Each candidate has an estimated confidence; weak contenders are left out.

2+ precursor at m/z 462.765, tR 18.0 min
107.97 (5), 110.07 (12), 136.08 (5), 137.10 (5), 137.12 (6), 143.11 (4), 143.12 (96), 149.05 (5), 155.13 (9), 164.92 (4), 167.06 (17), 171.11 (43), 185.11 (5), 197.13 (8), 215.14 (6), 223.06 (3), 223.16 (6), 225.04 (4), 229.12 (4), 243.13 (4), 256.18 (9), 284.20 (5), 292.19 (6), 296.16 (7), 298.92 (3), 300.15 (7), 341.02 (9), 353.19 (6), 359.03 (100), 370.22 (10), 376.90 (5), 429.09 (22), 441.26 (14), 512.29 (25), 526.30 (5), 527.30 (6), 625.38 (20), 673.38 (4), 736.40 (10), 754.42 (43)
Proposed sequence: AVELAANTK[Label:13C(6)15N(2)]
Chance of being right: 99%
Calculated mass: 923.5167 Da
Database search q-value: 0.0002
From protein: Transketolase (TKT, P29401)
Species: Homo sapiens
Order taken from the database: A1-V2
Annotation: 137.12 y1-H2O; 143.12 a2; 155.13 y1; 171.11 b2; 215.14 internal EL-CO; 229.12 internal VE; 243.13 internal EL; 256.18 y2; 300.15 b3; 353.19 y3-NH3; 370.22 y3; 441.26 y4; 512.29 y5; 625.38 y6; 736.40 y7-H2O; 754.42 y7

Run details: The sample derives from Homo sapiens. The sample: strain: SNU-1; material: cells; health: stomach cancer; fraction: fraction 7. Protease used: trypsin. Data were collected with HCD fragmentation on Q Exactive.